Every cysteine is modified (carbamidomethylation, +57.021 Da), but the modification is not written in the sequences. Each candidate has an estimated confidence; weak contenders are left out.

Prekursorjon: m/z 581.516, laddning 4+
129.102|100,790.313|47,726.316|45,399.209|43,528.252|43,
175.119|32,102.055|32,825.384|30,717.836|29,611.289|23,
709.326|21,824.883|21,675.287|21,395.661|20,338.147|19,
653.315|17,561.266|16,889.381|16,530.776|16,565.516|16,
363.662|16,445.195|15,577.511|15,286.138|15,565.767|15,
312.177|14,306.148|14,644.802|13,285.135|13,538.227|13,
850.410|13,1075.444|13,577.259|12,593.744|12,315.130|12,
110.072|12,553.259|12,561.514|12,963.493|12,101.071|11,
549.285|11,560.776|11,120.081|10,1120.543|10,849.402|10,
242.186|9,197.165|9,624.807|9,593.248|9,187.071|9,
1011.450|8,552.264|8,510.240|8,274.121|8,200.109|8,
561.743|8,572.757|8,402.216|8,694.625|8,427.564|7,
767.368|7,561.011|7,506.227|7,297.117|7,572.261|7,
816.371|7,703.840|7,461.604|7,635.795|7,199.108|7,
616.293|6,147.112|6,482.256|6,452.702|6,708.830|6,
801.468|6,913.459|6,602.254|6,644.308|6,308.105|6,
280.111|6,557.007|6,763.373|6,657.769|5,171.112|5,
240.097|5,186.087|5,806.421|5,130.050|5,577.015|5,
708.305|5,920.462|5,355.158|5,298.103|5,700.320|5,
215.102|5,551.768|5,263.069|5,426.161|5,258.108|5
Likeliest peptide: KLCFKENAEQGEVDM[Oxidation]ESHR, probability 99%
Chemical formula: C95H151N29O35S2; Cleavages seen: 15 of 18; Protein match: CD99 antigen (CD99, P14209); Protein positions: 152-170; Observed mass: 2322.035 Da; Order not fixed by the main ion series: K1-L2, K5-E6, A8-E9
Fragment assignments:
mz,ion
101.071,imm Q
102.055,imm E
110.072,imm H
120.081,imm F
175.119,y1
186.087,int. NA
187.071,int. GE
200.109,y3^2
215.102,int. VD
240.097,int. EQ-H2O
242.186,b2
258.108,int. EQ
263.069,int. DM[Oxidation]
274.121,int. LC
280.111,int. CF-CO
286.138,int. GEV
297.117,int. ENA-H2O
306.148,y5-CH4SO^2
308.105,int. CF
312.177,y2
315.130,int. ENA
338.147,y5^2
363.662,y6-CH4SO^2
395.661,y6^2
399.209,y3
402.216,b3
445.195,y7^2
506.227,y9-CH4SO^2
510.240,y4-H2O
528.252,y4
538.227,y9^2
549.285,b4
551.768,b9-H2O^2
552.264,b9-NH3^2
560.776,b9^2
565.516,p-CH4SO^4
565.767,p-CH4SO^4+i
577.015,p-H2O^4
577.259,p-NH3^4
577.511,p-NH3^4+i
593.248,y10-H2O^2
593.744,y10-NH3^2
602.254,y10^2
611.289,y5-CH4SO
616.293,b10-NH3^2
624.807,b10^2
644.308,b11-H2O^2
644.802,b11-NH3^2
653.315,b11^2
657.769,y11-H2O^2
675.287,y5
694.625,y17^3
708.830,b12-H2O^2
709.326,b12-NH3^2
717.836,b12^2
726.316,y6-CH4SO
767.368,b13^2
790.313,y6
806.421,b6
816.371,b14-NH3^2
824.883,b14^2
825.384,y7-CH4SO
889.381,y7
920.462,b7
1011.450,y9-CH4SO
1075.444,y9
1120.543,b9

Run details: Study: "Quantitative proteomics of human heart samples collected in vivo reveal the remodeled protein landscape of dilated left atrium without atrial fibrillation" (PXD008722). The material is from Homo sapiens. Experimental condition: material: right atrium biopsy; clinical group: mitral valve regurgitation; fraction: 7. The digestion used trypsin. Measured on Q Exactive (HCD).